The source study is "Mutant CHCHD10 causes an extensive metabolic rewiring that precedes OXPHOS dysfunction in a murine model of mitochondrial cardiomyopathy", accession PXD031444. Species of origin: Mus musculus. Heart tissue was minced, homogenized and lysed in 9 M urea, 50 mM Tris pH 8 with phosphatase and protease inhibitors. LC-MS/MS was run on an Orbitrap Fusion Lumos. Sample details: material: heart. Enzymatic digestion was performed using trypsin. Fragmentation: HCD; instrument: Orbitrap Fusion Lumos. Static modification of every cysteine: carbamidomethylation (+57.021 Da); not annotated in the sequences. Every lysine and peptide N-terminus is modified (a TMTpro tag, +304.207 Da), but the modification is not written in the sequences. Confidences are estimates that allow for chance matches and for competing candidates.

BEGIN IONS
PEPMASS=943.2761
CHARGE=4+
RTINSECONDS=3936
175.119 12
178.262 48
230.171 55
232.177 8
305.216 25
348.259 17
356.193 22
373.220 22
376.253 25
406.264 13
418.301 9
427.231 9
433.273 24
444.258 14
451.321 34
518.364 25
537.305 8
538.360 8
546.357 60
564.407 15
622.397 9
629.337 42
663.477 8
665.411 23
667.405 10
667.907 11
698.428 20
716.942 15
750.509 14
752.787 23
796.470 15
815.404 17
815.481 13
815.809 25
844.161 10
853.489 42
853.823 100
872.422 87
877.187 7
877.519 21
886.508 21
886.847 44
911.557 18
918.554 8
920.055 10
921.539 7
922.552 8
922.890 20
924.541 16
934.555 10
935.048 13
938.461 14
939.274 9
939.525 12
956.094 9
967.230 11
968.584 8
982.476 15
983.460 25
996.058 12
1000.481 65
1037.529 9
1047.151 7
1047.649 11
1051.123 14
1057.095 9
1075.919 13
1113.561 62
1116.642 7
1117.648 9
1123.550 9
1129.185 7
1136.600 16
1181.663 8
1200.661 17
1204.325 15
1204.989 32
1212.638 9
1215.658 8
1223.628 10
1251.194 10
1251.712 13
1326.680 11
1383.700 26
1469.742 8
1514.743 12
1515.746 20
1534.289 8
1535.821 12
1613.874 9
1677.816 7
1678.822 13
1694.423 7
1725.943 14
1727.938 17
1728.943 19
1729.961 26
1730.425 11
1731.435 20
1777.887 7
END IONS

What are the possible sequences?
AGIPKEEVKEVYMGNVIQGGEGQAPTR
Posterior probability: 0.99

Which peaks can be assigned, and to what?
175.119 y1, 373.220 y3, 444.258 y4, 629.337 y6, 815.404 y8, 872.422 y9, 1000.481 y10, 1113.561 y11, 1212.638 y12, 1326.680 y13, 1383.700 y14, 1514.743 y15, 1677.816 y16, 376.253 b1, 433.273 b2, 546.357 b3, 538.360 b5^2, 667.405 b7^2, 716.942 b8^2, 622.397 b9^3, 665.411 b10^3, 1047.151 b11^2, 698.428 b11^3, 752.787 b12^3, 796.470 b13^3, 815.481 b14^3, 853.489 b15^3, 886.508 b16^3, 356.193 y3-17, 427.231 y4-17, 982.476 y10-18, 983.460 y10-17, 348.259 a1, 518.364 a3, 305.216 cleaved tag, 667.907 b7^2 iso1, 815.809 b14^3 iso1, 853.823 b15^3 iso1, 886.847 b16^3 iso1, 1047.649 b11^2 iso1, 1515.746 y15 iso1, 1678.822 y16 iso1
Another precursor seems to contribute: TMQGSEVVSVLK [z=2] - 451.321 y1, 537.305 b2, 564.407 y2, 663.477 y3, 750.509 y4, 938.461 b6, 1037.529 b7, 1136.600 b8, 1223.628 b9